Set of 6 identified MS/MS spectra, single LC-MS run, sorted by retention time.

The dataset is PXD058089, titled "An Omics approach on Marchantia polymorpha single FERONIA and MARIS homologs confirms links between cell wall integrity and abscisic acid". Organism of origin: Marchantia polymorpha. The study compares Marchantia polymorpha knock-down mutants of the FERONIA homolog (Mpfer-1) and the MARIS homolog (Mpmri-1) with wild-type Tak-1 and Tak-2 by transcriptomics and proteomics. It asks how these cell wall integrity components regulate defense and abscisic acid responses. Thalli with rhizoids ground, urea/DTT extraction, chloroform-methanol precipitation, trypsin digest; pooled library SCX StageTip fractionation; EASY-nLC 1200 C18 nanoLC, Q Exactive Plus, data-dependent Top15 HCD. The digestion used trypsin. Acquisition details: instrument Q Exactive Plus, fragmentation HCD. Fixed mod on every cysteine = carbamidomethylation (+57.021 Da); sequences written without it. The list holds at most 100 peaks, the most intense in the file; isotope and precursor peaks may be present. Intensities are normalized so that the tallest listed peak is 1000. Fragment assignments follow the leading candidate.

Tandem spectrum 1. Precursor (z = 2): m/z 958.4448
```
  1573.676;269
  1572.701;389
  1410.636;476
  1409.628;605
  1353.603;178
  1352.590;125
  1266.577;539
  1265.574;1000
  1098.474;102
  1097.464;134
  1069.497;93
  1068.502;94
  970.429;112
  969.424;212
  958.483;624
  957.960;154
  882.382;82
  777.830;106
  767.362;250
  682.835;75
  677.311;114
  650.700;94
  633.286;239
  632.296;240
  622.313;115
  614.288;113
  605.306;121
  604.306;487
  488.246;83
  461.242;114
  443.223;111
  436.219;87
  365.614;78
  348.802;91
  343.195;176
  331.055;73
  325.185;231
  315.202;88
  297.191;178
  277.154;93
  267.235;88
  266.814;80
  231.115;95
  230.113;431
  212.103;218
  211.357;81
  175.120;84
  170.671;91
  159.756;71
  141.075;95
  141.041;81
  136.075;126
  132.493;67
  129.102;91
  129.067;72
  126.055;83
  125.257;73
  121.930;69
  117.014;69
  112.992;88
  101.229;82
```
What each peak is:
* 175.120 = y1
* 436.219 = y4
* 604.306 = y6
* 767.362 = y7
* 882.382 = y8
* 969.424 = y9
* 1097.464 = y10
* 1265.574 = y12
* 633.286 = y12^2+
* 1352.590 = y13
* 1409.628 = y14
* 1572.701 = y15
* 129.067 = b2
* 230.113 = b3
* 343.195 = b4
* 777.830 = y15-18^2+
* 212.103 = b3-18
* 325.185 = b4-18
* 488.246 = b5-18
* 632.296 = b7-18
* 315.202 = a4
* 277.154 = IY internal
* 136.075 = imm(Y)
* 231.115 = b3 isotope
* 605.306 = y6 isotope
* 970.429 = y9 isotope
* 1098.474 = y10 isotope
* 1266.577 = y12 isotope
* 1353.603 = y13 isotope
* 1410.636 = y14 isotope
Interpretation: GATIYGSPAQSDYPASSSR via the M+1 peak [very strong, 99%]
Modified residues: none
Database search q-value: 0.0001

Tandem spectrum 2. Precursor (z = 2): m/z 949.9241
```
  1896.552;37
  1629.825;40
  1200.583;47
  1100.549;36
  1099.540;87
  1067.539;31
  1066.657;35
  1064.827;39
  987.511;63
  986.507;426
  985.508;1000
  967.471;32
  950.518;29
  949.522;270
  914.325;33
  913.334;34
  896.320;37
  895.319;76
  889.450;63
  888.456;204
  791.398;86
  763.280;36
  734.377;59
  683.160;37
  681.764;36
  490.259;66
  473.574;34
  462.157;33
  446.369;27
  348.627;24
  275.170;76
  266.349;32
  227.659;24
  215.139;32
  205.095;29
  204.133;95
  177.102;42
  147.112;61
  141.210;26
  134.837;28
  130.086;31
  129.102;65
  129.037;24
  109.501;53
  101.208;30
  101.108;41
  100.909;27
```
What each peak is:
* 147.112 = y1
* 204.133 = y2
* 275.170 = y3
* 490.259 = y5
* 734.377 = y7
* 791.398 = y8
* 888.456 = y9
* 985.508 = y10
* 1099.540 = y11
* 1200.583 = y12
* 205.095 = b2
* 913.334 = b9
* 129.102 = y1-18
* 130.086 = y1-17
* 895.319 = b9-18
* 177.102 = a2
* 101.108 = imm(K)
* 896.320 = b9-18 isotope
* 986.507 = y10 isotope
* 987.511 = y10 2nd isotope
* 1100.549 = y11 isotope
Interpretation: GFDSGSM[Oxidation]TNPPGPFSQAGK via the M+1 peak [very strong, 99%]
Modified residues: oxidation on M7
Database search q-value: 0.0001

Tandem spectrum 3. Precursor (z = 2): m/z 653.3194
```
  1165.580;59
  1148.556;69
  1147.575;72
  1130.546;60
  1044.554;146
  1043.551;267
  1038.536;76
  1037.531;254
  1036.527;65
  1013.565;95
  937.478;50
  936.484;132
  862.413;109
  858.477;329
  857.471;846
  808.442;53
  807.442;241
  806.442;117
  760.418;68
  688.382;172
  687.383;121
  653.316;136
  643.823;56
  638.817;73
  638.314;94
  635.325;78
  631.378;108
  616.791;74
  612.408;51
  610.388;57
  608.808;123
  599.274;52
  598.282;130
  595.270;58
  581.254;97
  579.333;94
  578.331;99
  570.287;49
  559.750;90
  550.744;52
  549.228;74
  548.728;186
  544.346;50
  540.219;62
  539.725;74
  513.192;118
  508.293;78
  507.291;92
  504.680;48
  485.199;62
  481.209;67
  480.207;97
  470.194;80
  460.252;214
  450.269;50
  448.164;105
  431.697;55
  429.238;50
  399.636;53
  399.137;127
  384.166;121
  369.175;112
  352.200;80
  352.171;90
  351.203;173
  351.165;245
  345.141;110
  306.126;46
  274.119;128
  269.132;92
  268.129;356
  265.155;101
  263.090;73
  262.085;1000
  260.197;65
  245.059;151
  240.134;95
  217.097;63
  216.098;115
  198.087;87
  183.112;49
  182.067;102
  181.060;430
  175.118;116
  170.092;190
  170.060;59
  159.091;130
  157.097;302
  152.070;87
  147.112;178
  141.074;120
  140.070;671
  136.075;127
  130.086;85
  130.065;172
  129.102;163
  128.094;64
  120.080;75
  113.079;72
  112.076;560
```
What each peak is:
* 147.112 = y1
* 260.197 = y2
* 544.346 = y5
* 631.378 = y6
* 760.418 = y7
* 857.471 = y8
* 429.238 = y8^2+
* 1043.551 = y9
* 262.085 = b2
* 448.164 = b3
* 129.102 = y1-18
* 130.086 = y1-17
* 198.087 = b2-64
* 245.059 = b2-17
* 384.166 = b3-64
* 485.199 = PESGN internal
* 598.282 = PESGNI internal
* 159.091 = imm(W)
* 263.090 = b2 isotope
* 858.477 = y8 isotope
* 1044.554 = y9 isotope
Interpretation: NM[Oxidation]WPESGNILK via the M+1 peak [very strong, 99%]
Modified residues: oxidation on M2
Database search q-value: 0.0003
Source protein: SMP-30/Gluconolactonase/LRE-like region domain-containing protein (AXG93_4034s1000, A0A176WNF5)

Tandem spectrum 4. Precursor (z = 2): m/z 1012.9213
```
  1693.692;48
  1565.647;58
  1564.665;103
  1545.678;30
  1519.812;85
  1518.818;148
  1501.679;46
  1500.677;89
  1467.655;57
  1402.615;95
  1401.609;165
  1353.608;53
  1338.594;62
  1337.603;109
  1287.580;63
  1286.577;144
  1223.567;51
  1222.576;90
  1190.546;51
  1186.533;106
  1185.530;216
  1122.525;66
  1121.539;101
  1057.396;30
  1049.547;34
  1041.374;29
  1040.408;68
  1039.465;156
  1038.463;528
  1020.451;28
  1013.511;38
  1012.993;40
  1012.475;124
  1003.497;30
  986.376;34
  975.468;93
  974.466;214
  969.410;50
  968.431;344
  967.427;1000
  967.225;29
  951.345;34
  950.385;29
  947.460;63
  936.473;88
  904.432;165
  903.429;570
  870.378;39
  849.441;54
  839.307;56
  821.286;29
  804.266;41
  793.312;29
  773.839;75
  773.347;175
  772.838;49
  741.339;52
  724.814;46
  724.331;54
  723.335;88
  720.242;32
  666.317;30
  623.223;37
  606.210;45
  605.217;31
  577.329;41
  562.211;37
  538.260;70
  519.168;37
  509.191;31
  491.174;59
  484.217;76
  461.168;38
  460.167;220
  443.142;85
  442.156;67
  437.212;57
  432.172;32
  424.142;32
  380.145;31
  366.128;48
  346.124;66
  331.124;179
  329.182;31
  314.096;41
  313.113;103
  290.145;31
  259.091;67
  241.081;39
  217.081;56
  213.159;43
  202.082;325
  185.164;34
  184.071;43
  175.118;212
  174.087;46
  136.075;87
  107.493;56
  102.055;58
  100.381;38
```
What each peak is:
* 175.118 = y1
* 290.145 = y2
* 437.212 = y3
* 538.260 = y4
* 666.317 = y6
* 723.335 = y7
* 870.378 = y8
* 967.427 = y9
* 484.217 = y9^2+
* 1038.463 = y10
* 1185.530 = y11
* 1286.577 = y12
* 1401.609 = y13
* 1564.665 = y14
* 1693.692 = y15
* 202.082 = b2
* 331.124 = b3
* 460.167 = b4
* 623.223 = b5
* 839.307 = b7
* 986.376 = b8
* 1057.396 = b9
* 903.429 = y9-64
* 974.466 = y10-64
* 1020.451 = y10-18
* 1121.539 = y11-64
* 1222.576 = y12-64
* 1337.603 = y13-64
* 1500.677 = y14-64
* 184.071 = b2-18
* 313.113 = b3-18
* 314.096 = b3-17
* 442.156 = b4-18
* 443.142 = b4-17
* 605.217 = b5-18
* 720.242 = b6-18
* 821.286 = b7-18
* 174.087 = a2
* 432.172 = a4
* 217.081 = SE internal
* 241.081 = EE-18 internal
* 259.091 = EE internal
* 346.124 = SEE internal
* 380.145 = YDT internal
* 102.055 = imm(E)
* 136.075 = imm(Y)
* 461.168 = b4 isotope
* 904.432 = y9-64 isotope
* 968.431 = y9 isotope
* 975.468 = y10-64 isotope
* 1039.465 = y10 isotope
* 1186.533 = y11 isotope
* 1287.580 = y12 isotope
* 1402.615 = y13 isotope
* 1501.679 = y14-64 isotope
Interpretation: NSEEYDTFAPM[Oxidation]GGATFDR via the M+1 peak [very strong, 99%]
Modified residues: oxidation on M11
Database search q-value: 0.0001

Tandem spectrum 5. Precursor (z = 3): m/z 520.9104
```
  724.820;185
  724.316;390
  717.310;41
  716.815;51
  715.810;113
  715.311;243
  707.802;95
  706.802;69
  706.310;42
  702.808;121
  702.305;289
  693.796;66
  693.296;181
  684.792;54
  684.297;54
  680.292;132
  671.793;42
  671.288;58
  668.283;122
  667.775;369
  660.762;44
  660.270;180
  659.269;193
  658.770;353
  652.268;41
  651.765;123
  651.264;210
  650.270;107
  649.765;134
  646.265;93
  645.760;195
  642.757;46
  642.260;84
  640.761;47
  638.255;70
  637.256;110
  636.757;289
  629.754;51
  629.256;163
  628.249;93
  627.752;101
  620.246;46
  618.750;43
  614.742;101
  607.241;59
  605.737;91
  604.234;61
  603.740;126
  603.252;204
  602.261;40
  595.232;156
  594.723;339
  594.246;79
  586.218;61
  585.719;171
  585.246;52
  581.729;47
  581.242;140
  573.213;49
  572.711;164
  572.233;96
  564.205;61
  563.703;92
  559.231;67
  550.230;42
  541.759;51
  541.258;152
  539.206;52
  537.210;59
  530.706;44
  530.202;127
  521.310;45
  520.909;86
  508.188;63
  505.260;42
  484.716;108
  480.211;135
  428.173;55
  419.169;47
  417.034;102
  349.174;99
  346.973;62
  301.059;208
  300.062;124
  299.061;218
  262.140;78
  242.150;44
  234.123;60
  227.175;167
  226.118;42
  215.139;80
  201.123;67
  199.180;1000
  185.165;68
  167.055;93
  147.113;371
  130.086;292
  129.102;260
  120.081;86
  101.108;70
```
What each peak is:
* 147.113 = y1
* 262.140 = y2
* 349.174 = y3
* 480.211 = y4
* 603.252 = y11^2+
* 667.775 = y12^2+
* 724.316 = y13^2+
* 227.175 = b2
* 129.102 = y1-18
* 130.086 = y1-17
* 594.246 = y11-18^2+
* 658.770 = y12-18^2+
* 715.311 = y13-18^2+
* 199.180 = a2
* 520.909 = parent^3+
* 101.108 = imm(K)
* 659.269 = y12-18^2+ isotope
* 715.810 = y13-18^2+ isotope
* 724.820 = y13^2+ isotope
Interpretation: IIEGLTTVTDMSDK plus a calcium ion in place of two protons (+37.947 Da), site not determined [strong, 90%]
Source protein: Uncharacterized protein (MARPO_0112s0050, A0A2R6WC40)

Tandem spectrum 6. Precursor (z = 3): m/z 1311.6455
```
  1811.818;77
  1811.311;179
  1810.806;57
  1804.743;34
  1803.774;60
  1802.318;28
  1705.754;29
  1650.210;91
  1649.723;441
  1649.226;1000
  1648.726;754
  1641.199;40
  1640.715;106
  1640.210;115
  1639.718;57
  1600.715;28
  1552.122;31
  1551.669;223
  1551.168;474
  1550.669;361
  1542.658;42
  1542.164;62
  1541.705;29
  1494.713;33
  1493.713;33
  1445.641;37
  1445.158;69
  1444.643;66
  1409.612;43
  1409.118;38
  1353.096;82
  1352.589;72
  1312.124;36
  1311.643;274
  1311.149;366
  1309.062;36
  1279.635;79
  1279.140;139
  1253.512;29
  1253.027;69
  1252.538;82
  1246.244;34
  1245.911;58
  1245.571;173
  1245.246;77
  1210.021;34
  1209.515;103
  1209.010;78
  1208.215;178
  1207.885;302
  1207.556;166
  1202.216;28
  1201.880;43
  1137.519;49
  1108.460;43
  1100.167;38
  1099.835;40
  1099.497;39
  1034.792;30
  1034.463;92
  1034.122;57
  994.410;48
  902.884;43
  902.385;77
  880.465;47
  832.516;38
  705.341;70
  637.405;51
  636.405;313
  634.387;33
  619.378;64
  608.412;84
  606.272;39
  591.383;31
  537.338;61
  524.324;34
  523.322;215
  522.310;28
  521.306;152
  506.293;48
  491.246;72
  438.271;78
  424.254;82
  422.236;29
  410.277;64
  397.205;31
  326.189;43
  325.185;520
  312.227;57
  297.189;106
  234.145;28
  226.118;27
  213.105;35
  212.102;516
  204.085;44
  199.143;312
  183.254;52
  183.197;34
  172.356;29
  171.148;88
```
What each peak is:
* 234.145 = y2
* 491.246 = y4
* 606.272 = y5
* 705.341 = y6
* 1108.460 = y10
* 1803.774 = y17
* 902.385 = y17^2+
* 1209.010 = y23^2+
* 1252.538 = y24^2+
* 1309.062 = y25^2+
* 1352.589 = y26^2+
* 1409.118 = y27^2+
* 1444.643 = y28^2+
* 1550.669 = y30^2+
* 1648.726 = y32^2+
* 1810.806 = y35^2+
* 1207.556 = y35^3+
* 199.143 = b2
* 312.227 = b3
* 523.322 = b5
* 636.405 = b6
* 832.516 = b8
* 994.410 = y19-18^2+
* 1541.705 = y30-18^2+
* 1542.164 = y30-17^2+
* 1639.718 = y32-18^2+
* 1802.318 = y35-17^2+
* 506.293 = b5-17
* 619.378 = b6-17
* 171.148 = a2
* 608.412 = a6
* 325.185 = LPN internal
* 397.205 = PDAL internal
* 422.236 = PNIP internal
* 424.254 = VLPN internal
* 438.271 = LPNI internal
* 521.306 = PNIPV internal
* 326.189 = LPN internal isotope
* 522.310 = PNIPV internal isotope
* 524.324 = b5 isotope
* 637.405 = b6 isotope
* 902.884 = y17^2+ isotope
* 1207.885 = y35^3+ isotope
* 1208.215 = y35^3+ 2nd isotope
* 1209.515 = y23^2+ isotope
* 1210.021 = y23^2+ 2nd isotope
* 1353.096 = y26^2+ isotope
* 1409.612 = y27^2+ isotope
* 1542.658 = y30-17^2+ isotope
* 1551.168 = y30^2+ isotope
* 1551.669 = y30^2+ 2nd isotope
* 1640.210 = y32-18^2+ isotope
* 1640.715 = y32-18^2+ 2nd isotope
* 1649.226 = y32^2+ isotope
* 1649.723 = y32^2+ 2nd isotope
* 1811.311 = y35^2+ isotope
* 1811.818 = y35^2+ 2nd isotope
Interpretation: VVLPNIPVPDALSLSPSQVSDGANTSQHNSSDVDEQSK via the M+1 peak [very strong, 99%]
Modified residues: none
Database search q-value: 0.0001